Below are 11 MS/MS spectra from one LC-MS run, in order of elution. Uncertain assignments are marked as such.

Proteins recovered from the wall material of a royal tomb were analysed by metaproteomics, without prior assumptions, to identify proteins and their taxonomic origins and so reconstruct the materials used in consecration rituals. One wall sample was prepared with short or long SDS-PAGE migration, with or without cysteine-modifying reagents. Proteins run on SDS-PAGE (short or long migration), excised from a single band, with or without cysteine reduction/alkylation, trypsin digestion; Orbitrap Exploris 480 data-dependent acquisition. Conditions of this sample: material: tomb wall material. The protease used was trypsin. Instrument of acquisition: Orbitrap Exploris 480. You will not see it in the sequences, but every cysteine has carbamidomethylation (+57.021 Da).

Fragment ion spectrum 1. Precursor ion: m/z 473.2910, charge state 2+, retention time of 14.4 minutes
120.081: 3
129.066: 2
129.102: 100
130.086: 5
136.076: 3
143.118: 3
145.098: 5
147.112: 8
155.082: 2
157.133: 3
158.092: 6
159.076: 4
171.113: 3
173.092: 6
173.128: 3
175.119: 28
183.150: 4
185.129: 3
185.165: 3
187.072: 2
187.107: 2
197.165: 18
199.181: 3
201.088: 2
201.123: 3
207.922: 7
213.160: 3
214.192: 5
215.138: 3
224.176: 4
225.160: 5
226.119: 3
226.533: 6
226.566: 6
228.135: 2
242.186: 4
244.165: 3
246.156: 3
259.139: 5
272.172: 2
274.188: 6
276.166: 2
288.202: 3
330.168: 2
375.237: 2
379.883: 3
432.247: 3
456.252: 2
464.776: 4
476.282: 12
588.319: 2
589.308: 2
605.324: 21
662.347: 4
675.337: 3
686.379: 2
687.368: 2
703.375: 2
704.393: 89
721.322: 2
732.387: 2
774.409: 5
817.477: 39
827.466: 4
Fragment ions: none
Match: none found

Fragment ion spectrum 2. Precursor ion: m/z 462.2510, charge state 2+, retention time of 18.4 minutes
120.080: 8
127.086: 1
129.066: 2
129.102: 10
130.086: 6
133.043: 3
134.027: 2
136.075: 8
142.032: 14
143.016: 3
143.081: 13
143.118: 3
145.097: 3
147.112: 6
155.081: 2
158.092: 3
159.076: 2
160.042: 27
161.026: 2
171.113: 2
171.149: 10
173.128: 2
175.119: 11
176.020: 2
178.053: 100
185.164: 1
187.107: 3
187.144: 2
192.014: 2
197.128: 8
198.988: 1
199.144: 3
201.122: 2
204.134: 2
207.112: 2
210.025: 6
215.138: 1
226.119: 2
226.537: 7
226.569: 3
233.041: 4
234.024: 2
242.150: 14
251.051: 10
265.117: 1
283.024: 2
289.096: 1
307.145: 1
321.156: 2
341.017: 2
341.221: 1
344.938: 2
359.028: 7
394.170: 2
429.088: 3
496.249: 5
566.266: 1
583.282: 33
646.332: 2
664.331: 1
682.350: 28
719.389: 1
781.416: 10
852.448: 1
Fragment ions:
  175.119 y1 +R
  496.249 y4 +GTY
  583.282 y5 +S
  682.350 y6 +V
  781.416 y7 +V
  852.448 y8 +A
  143.081 b2 +AA
  242.150 b3 +V
  341.221 b4 +V
  158.092 y1-NH3
  321.156 y2-NH3
  566.266 y5-NH3
  664.331 y6-H2O
  136.075 imm. Y
Match: AAVVSGTYR
Est. probability: 0.99

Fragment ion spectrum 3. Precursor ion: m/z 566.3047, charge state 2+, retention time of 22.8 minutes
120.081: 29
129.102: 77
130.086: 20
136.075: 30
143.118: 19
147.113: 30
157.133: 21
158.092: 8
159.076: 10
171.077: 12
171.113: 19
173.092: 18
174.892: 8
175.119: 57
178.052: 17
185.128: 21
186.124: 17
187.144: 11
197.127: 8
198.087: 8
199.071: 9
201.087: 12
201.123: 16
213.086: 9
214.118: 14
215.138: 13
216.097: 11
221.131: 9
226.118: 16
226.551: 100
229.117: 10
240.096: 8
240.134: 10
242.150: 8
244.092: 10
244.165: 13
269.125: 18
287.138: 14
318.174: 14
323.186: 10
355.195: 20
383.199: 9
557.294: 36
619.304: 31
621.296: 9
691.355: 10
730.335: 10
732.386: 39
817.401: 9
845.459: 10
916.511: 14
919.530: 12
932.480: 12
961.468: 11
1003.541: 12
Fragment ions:
  147.113 y1 +K
  318.174 y3 +GN
  619.304 y6 +SAE[Methyl]
  732.386 y7 +L
  845.459 y8 +I
  916.511 y9 +A
  1003.541 y10 +S
  216.097 b2 +QS
  287.138 b3 +A
  129.102 y1-H2O
  130.086 y1-NH3
  198.087 b2-H2O
  199.071 b2-NH3
  269.125 b3-H2O
  383.199 b4-NH3
  557.294 p-H2O++
Match: QSAILSAE[Methyl]GNK
Est. probability: 0.85
Next best: something else [0.15]

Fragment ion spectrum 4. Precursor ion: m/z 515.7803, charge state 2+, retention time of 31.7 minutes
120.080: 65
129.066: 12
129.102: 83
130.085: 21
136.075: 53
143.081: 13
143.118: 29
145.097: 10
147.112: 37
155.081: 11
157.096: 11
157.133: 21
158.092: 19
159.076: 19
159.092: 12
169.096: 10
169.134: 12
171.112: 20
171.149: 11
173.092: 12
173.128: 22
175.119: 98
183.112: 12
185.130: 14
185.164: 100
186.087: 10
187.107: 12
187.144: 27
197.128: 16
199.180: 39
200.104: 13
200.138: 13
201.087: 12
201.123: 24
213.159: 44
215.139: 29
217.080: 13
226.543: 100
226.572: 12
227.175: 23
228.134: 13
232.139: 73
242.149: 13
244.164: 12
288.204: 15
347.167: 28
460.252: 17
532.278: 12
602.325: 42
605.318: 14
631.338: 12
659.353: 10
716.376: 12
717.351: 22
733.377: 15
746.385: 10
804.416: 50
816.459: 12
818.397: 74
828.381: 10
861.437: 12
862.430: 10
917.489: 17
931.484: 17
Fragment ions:
  175.119 y1 +R
  232.139 y2 +G
  347.167 y3 +N[Deamidated]
  460.252 y4 +I
  602.325 y6 +AA
  717.351 y7 +D
  818.397 y8 +T
  931.484 y9 +L
  213.159 b2 +VL
  158.092 y1-NH3
  185.164 a2
Match: VLTDAAIN[Deamidated]GR
Est. probability: 0.99

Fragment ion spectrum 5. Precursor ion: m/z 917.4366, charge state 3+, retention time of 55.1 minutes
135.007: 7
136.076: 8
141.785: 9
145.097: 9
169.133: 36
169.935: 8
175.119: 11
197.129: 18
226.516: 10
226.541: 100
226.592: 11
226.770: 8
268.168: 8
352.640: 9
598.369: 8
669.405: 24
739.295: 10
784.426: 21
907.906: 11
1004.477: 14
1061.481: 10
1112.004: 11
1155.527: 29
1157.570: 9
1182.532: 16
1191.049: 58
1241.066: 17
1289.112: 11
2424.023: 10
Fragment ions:
  175.119 y1 +R
  598.369 y5
  669.405 y6 +A
  784.426 y7 +D
  1061.481 y18++
  1112.004 y19++ +T
  1155.527 y20++ +S
  1191.049 y21++ +A
  1289.112 y23++ +PV
  1182.532 y21-NH3++
  145.097 a2
  169.133 int. PV-CO
  197.129 int. PV
  136.076 imm. Y
Match: ATPVASTDETYRDDESNLDAPVNLR with an M+1 precursor
Est. probability: 0.90

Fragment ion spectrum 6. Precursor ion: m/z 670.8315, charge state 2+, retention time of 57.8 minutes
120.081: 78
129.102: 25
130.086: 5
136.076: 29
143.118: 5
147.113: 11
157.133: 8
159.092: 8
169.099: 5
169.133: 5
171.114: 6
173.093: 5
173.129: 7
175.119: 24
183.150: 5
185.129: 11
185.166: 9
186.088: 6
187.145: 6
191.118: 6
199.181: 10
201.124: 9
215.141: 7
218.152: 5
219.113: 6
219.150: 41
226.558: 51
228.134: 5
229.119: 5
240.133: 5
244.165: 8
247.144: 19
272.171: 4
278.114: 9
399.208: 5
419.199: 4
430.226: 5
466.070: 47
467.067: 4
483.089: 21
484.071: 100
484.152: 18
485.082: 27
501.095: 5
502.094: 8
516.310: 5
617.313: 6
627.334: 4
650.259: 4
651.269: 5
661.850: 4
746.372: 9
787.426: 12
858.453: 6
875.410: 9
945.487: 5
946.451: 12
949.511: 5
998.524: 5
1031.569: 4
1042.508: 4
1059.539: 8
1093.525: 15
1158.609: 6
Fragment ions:
  147.113 y1 +K
  218.152 y2 +A
  516.310 y5 +GQL
  746.372 y7 +DD
  875.410 y8 +E
  946.451 y9 +A
  1093.525 y10 +F
  247.144 b2 +FV
  129.102 y1-H2O
  130.086 y1-NH3
  201.124 y2-NH3
  219.150 a2
  120.081 imm. F
Match: FVFAEDDGQLAK with an M+1 precursor
Est. probability: 0.95

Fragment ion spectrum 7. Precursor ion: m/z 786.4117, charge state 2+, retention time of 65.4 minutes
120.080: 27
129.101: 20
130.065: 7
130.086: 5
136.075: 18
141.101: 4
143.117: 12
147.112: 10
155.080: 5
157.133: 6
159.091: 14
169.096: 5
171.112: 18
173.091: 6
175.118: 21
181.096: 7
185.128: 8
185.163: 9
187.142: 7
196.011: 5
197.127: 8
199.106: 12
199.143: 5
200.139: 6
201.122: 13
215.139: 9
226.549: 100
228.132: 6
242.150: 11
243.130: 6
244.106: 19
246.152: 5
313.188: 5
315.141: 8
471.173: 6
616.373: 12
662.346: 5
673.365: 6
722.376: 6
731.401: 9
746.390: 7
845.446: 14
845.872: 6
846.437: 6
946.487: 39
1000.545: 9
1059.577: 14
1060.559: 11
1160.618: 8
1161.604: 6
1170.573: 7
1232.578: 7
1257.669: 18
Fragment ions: none
Match: no confident match

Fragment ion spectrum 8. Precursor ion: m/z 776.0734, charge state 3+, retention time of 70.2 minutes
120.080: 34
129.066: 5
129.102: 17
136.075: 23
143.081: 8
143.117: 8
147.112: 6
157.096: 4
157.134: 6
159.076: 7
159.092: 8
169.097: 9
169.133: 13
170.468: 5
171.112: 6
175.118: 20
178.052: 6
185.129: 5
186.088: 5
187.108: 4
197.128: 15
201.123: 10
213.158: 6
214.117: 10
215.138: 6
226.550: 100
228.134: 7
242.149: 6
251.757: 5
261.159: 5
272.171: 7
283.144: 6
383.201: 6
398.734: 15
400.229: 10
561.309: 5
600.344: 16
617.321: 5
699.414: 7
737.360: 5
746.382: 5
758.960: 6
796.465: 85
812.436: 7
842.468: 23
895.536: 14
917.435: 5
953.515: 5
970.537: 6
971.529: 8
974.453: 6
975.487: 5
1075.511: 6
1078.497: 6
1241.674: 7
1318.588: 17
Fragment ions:
  175.118 y1 +R
  400.229 y3 +PQ
  600.344 y5 +SI
  699.414 y6 +V
  796.465 y7 +P
  398.734 y7++
  895.536 y8 +V
  143.081 b2 +AA
  214.117 b3 +A
  1318.588 b13
  383.201 y3-NH3
  120.080 imm. F
Match: AAAAQKN[Deamidated]GVFDDEIVPVSIPQR
Est. probability: 0.85
Next best: something else [0.15]

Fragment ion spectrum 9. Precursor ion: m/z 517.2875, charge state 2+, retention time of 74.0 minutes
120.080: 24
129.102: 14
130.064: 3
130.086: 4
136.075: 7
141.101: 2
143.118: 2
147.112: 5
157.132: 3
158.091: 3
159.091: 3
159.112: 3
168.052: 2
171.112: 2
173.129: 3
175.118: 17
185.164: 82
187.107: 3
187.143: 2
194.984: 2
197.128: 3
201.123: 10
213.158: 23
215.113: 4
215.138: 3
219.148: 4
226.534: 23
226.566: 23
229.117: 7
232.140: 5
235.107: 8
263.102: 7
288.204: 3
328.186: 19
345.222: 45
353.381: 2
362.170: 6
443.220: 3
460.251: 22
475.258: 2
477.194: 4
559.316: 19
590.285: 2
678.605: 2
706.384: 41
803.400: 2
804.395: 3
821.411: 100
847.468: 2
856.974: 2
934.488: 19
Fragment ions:
  175.118 y1 +R
  460.251 y4 +D[Methyl]GV
  559.316 y5 +V
  706.384 y6 +F
  229.117 b2 +EV
  328.186 b3 +V
  158.091 y1-NH3
  443.220 y4-NH3
  201.123 a2
  120.080 imm. F
Match: EVVFVD[Methyl]GVR
Est. probability: 0.50
Next best: something else [0.50]

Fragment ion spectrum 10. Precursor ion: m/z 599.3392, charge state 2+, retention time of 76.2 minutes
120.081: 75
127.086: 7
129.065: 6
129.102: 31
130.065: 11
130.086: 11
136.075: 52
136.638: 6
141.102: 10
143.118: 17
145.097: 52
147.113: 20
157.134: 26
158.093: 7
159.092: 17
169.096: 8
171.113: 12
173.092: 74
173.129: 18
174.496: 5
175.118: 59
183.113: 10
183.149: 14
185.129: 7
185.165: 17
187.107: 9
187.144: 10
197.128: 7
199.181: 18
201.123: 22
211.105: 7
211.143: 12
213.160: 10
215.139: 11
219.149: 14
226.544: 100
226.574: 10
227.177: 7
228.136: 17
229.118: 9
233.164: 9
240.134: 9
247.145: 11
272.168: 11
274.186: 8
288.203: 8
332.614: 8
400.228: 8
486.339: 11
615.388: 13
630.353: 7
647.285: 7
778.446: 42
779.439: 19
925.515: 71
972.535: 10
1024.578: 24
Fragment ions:
  175.118 y1 +R
  274.186 y2 +V
  486.339 y4 +VL
  615.388 y5 +E
  778.446 y6 +Y
  925.515 y7 +F
  1024.578 y8 +V
  173.092 b2 +TA
  158.093 y1-NH3
  145.097 a2
  143.118 int. AV-CO
  171.113 int. AV
  185.165 int. VL-CO
  201.123 int. EV-CO
  211.105 int. EV-H2O
  213.160 int. VL
  219.149 int. VF-CO
  229.118 int. EV
  247.145 int. VF
  120.081 imm. F
  136.075 imm. Y
Match: TAVFYEVLVR with an M+1 precursor
Est. probability: 0.99

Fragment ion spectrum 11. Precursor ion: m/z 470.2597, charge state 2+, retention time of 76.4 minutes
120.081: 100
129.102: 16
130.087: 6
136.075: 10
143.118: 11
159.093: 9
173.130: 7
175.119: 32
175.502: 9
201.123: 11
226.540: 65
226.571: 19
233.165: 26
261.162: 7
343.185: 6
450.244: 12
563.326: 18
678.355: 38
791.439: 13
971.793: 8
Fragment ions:
  175.119 y1 +R
  450.244 y3 +FQ
  563.326 y4 +L
  678.355 y5 +D
  791.439 y6 +L
  261.162 b2 +FL
  233.165 a2
  120.081 imm. F
Match: FLDLFQR with an M+1 precursor
Est. probability: 0.99